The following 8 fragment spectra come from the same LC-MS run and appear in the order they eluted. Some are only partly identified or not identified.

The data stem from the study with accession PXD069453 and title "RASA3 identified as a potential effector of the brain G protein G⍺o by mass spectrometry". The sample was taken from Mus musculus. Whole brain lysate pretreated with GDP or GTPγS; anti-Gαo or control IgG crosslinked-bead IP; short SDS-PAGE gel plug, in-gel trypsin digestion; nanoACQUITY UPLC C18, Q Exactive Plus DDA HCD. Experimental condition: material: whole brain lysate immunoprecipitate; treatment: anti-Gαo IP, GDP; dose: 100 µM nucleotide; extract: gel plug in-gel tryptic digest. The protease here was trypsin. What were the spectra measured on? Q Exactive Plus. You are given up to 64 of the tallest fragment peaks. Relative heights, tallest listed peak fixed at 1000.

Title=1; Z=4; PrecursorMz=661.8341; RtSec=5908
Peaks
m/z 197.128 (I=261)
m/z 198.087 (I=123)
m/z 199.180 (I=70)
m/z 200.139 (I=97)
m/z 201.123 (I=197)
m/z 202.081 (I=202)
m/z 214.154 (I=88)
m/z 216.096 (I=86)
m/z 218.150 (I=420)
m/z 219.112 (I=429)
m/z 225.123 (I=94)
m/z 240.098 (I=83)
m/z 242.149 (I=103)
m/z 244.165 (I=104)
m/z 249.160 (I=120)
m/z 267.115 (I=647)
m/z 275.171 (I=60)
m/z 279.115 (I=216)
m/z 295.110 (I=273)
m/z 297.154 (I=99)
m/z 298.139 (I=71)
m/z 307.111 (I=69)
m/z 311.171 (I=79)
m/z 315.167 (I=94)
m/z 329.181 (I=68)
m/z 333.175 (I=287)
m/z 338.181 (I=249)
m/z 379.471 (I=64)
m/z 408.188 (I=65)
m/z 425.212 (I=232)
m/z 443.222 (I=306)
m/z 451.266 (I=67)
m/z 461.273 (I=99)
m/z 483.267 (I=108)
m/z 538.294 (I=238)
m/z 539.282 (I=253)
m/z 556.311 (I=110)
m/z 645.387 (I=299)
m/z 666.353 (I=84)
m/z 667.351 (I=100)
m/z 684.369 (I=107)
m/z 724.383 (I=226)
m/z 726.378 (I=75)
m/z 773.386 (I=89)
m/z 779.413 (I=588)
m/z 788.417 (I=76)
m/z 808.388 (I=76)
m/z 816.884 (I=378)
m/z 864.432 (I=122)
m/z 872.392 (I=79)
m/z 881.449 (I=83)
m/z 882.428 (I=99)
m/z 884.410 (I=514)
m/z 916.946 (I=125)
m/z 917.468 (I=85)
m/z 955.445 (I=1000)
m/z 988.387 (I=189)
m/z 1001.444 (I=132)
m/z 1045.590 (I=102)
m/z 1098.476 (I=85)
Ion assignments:
y2-H2O	200.139
y2-NH3	201.123
a2	214.154
y2	218.150
b2-NH3	225.123
b2	242.149
y8^3	297.154
b3-H2O	311.171
y3-H2O	315.167
b3	329.181
y3	333.175
b4-H2O	425.212
b4	443.222
y4	461.273
b5-H2O	538.294
b5-NH3	539.282
b5	556.311
y6	645.387
b6-H2O	666.353
b6-NH3	667.351
b6	684.369
y14^2	773.386
y15-NH3^2	808.388
y15^2	816.884
y16-H2O^2	864.432
b8-H2O	881.449
b8-NH3	882.428
y17^2	916.946
Peptide: QISNLQQSISDAEQRGEN(deam)ALKDAK (65%); or QISNLQQSISDAEQ(deam)RGENALKDAK (30%)

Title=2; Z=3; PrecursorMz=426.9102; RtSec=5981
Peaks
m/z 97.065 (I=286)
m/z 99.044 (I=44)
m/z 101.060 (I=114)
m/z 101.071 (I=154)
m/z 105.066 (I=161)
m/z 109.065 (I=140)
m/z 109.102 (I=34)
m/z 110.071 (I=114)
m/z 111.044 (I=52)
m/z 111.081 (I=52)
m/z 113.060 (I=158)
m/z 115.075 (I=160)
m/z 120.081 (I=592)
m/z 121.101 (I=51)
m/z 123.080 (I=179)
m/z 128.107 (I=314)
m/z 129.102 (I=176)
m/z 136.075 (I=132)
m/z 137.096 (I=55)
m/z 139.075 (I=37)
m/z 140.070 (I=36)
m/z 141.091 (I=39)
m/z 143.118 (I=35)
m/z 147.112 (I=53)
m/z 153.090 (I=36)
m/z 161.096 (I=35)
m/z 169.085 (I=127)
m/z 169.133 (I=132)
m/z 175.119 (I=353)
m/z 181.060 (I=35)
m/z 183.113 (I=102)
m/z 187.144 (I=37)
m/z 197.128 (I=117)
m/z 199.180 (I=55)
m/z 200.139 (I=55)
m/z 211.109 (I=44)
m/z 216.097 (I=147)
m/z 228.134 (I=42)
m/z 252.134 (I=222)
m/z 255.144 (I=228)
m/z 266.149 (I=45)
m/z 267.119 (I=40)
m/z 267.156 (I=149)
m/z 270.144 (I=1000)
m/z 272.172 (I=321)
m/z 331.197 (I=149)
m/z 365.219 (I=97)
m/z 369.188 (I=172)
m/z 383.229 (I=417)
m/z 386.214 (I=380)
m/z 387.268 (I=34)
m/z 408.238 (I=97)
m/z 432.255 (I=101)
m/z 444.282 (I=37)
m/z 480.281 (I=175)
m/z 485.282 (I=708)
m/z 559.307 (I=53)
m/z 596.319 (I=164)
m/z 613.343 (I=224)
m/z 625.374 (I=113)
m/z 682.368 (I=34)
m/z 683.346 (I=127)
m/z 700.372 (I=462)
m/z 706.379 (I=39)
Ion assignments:
Imm-Q	101.071
a1	128.107
internal PV-CO	169.133
y1	175.119
internal PV	197.128
internal NI-CO	200.139
internal SQ	216.097
internal NI	228.134
b2-H2O	252.134
y2-NH3	255.144
b2	270.144
y2	272.172
b3-H2O	365.219
y3-NH3	369.188
b3	383.229
y3	386.214
b4	480.281
y4	485.282
y5-NH3	596.319
y5	613.343
y6-H2O	682.368
y6-NH3	683.346
y6	700.372
Peptide: (ac)-LNIPVSQVNPR (90%)

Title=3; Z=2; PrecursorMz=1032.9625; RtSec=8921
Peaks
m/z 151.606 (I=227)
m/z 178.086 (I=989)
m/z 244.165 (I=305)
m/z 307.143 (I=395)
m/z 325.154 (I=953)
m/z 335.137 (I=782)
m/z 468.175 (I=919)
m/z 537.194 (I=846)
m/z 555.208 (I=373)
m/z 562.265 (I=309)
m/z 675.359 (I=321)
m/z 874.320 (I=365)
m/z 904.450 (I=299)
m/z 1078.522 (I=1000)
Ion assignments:
a1	178.086
y2	244.165
a2	325.154
b2-H2O	335.137
b3	468.175
b4-H2O	537.194
b4	555.208
y5	562.265
y6	675.359
b7	874.320
y9	904.450
y11	1078.522
Peptide: (ac)-YFDSFGDLSSASAIM(ox)GNPK (40%); or another sequence or form (60%)

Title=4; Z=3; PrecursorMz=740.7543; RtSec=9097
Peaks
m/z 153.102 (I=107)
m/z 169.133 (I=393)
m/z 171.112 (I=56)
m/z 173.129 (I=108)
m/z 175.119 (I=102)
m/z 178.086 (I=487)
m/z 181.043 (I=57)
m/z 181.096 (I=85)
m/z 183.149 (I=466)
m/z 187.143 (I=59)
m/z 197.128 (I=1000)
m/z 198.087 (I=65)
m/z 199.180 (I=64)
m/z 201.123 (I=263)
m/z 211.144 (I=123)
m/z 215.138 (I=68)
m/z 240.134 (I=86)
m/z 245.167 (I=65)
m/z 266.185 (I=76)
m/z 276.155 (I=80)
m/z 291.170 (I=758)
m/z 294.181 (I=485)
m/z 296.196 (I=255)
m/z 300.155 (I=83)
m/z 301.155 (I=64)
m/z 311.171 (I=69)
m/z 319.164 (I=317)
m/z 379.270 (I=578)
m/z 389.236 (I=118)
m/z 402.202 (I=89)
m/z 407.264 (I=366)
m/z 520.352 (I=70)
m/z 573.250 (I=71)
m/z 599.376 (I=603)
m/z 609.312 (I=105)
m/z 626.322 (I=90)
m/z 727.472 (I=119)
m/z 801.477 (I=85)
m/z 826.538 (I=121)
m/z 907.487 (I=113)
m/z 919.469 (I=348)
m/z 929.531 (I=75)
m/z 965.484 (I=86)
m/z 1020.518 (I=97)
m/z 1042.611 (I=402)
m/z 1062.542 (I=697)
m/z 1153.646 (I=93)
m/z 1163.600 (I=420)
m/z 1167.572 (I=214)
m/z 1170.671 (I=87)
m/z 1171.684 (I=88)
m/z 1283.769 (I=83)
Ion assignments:
a2	169.133
b2	197.128
a3	266.185
y2	276.155
b3	294.181
a4	379.270
y3	389.236
b4	407.264
b5	520.352
y5	599.376
y6	727.472
y7	826.538
y9	1042.611
y10-NH3	1153.646
y10	1170.671
y10+i	1171.684
Peptide: (+26)-IGPILDNSTLQSEVKPILEK (90%)

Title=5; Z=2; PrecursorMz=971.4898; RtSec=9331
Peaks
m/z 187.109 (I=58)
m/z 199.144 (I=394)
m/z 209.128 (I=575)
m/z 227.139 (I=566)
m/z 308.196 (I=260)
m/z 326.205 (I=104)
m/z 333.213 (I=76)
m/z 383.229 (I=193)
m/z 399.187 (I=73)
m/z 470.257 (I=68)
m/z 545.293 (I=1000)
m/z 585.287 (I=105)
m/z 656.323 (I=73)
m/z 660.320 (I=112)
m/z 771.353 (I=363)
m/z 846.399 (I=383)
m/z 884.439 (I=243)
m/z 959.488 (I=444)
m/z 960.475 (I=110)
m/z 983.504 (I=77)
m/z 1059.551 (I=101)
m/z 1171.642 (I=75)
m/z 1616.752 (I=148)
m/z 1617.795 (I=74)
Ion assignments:
internal SV	187.109
a2	199.144
b2-H2O	209.128
b2	227.139
b3-H2O	308.196
b3	326.205
y3	333.213
b4	383.229
internal PDSV	399.187
b5	470.257
y5	545.293
b6	585.287
b7	656.323
y6	660.320
b8	771.353
y7	846.399
b9	884.439
y8	959.488
b10	983.504
y10	1171.642
Peptide: (+26)-ISVGSDADLVIWDPDSVK (90%)

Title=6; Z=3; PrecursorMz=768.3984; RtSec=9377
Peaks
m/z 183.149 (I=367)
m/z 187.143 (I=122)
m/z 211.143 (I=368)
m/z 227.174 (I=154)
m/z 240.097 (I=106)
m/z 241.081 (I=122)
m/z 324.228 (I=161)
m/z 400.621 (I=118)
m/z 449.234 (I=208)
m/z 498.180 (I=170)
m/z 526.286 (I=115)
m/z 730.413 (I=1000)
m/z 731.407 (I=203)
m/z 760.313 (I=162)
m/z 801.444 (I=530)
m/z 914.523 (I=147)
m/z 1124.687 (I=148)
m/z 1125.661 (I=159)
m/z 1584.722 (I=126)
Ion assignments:
internal PL-CO	183.149
internal PL	211.143
internal LL	227.174
b2-H2O	240.097
b2-NH3	241.081
internal PLI	324.228
y4	449.234
b4-H2O	498.180
y7	730.413
b6	760.313
y8	801.444
y9	914.523
y11	1124.687
Peptide: EQEEMLLMSSPLIAPAITNSK with an M+1 precursor (90%)

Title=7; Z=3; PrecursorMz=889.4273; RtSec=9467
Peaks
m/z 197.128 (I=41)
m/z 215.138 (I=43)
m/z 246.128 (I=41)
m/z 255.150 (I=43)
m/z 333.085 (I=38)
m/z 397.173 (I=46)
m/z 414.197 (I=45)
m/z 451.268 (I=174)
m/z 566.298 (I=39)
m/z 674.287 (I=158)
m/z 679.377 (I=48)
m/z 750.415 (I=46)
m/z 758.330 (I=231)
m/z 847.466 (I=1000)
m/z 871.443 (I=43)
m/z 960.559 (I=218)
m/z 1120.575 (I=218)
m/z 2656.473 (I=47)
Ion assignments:
internal VP	197.128
a2	215.138
internal GDC(cam)	333.085
b4-H2O	397.173
y3	451.268
y4	566.298
b6	674.287
y5	679.377
y6	750.415
y7	847.466
y8	960.559
y9	1120.575
Peptide: EIGDC(cam)VPGAGATSTDLC(cam)LPALDYLR with an M+2 precursor (90%)

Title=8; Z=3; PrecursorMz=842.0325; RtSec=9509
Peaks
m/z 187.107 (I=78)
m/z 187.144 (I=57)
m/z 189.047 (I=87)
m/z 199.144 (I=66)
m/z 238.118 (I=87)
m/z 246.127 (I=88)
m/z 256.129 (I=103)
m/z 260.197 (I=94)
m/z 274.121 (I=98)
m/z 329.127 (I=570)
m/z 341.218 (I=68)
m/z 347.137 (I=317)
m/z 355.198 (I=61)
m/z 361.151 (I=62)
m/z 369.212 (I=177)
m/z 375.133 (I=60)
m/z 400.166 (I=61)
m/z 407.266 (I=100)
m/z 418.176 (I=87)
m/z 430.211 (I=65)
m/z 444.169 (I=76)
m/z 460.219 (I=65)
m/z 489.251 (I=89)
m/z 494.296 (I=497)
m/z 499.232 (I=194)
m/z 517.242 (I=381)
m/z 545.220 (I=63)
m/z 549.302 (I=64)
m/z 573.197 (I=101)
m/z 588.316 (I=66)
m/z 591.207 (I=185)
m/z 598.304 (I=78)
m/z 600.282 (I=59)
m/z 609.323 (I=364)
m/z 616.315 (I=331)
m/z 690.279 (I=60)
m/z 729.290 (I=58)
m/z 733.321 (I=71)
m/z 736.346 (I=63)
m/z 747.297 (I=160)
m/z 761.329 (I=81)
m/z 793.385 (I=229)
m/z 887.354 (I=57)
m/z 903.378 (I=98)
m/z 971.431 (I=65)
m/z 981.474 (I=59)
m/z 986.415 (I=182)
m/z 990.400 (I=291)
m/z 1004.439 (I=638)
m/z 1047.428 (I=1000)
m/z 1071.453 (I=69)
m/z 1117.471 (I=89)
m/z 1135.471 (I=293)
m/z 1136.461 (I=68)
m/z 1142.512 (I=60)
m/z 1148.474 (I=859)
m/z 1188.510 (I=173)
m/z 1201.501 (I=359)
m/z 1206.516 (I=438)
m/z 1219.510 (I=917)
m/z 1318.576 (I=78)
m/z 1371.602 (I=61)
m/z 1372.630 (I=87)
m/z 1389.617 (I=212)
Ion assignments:
b2	187.107
internal C(cam)L-CO	246.127
internal C(cam)L	274.121
b3-H2O	329.127
b3	347.137
internal SC(cam)L	361.151
internal DGMA	375.133
internal SC(cam)LG	418.176
internal C(cam)LGV	430.211
b4	460.219
a5	489.251
b5-H2O	499.232
b5	517.242
a6	588.316
b6-H2O	598.304
b6	616.315
y6	903.378
b10-H2O	986.415
y7	990.400
b10	1004.439
y8	1047.428
b11-H2O	1117.471
b11	1135.471
y9	1148.474
b12-H2O	1188.510
y10-H2O	1201.501
b12	1206.516
y10	1219.510
y11	1318.576
y12-H2O	1371.602
y12	1389.617
Peptide: VSC(cam)LGVTDDGMAVATGSWDS(ph)FLR (85%); or another sequence or form (15%)